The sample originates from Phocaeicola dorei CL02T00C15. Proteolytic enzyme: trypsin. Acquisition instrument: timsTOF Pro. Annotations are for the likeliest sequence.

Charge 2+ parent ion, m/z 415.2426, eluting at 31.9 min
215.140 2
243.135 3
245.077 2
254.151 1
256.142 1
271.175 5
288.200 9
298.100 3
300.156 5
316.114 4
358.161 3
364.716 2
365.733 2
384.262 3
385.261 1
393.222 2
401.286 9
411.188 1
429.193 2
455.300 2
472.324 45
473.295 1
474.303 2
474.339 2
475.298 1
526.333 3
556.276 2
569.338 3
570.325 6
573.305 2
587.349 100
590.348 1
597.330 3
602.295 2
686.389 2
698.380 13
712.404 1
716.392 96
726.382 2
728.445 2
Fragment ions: [(288.200, "y2 +IR"), (587.349, "y5 +ELG"), (716.392, "y6 +E"), (243.135, "b2 +LE"), (271.175, "y2-NH3"), (569.338, "y5-H2O"), (570.325, "y5-NH3"), (698.380, "y6-H2O"), (215.140, "a2"), (300.156, "internal-ELG")]
Peptide matches:
#1 LEELGIR (confidence 40%)
#2 LEEGLIR (confidence 35%)
#3 none of these (confidence 25%)
Neutral mass: 828.471 Da